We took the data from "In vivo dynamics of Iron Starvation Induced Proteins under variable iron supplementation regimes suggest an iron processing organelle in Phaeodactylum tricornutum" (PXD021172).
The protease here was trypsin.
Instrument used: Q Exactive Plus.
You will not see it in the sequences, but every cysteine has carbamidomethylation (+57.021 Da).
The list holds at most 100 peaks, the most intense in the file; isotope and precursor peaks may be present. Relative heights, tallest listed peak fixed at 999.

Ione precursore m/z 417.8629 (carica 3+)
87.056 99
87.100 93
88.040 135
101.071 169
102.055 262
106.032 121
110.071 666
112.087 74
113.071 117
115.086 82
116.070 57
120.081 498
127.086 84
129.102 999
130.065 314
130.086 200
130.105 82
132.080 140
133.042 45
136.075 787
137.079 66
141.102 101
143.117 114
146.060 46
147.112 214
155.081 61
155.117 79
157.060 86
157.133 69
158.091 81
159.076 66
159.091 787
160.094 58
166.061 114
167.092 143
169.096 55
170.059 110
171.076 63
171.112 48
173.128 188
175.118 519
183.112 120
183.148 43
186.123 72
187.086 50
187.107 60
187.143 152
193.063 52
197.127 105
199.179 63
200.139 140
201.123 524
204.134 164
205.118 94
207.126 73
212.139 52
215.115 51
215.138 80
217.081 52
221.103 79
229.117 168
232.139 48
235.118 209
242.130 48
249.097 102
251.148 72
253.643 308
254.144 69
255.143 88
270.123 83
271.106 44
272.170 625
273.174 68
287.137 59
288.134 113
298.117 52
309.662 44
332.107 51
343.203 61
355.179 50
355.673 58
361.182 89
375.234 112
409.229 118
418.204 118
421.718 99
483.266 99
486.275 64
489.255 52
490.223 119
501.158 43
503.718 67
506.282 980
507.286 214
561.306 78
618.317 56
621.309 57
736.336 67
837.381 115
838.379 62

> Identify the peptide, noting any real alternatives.
VEWTDDPHPR
Confidence: 99%
Also possible: -

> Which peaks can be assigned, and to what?
  175.118 y1
  272.170 y2
  409.229 y3
  205.118 y3²⁺
  506.282 y4
  253.643 y4²⁺
  621.309 y5
  736.336 y6
  837.381 y7
  229.117 b2
  158.091 y1-NH3
  255.143 y2-NH3
  489.255 y4-NH3
  503.718 y8-NH3²⁺
  201.123 a2
  332.107 internal TDD
  88.040 Imm-D
  102.055 Imm-E
  110.071 Imm-H
  112.087 Imm-R-NH3
  159.091 Imm-W
  160.094 Imm-W iso1
  254.144 y4²⁺ iso1
  273.174 y2 iso1
  507.286 y4 iso1
  838.379 y7 iso1

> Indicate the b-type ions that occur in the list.
b2.

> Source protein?
Multifunctional fusion protein (rbcS, Q9TK51), residues 35 to 44.

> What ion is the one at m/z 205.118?
The peak at m/z 205.118 is assigned to y3²⁺, which represents the last 3 residues (HPR), charge 2+.

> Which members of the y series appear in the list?
y1, y2, y3, y4, y5, y6 and y7.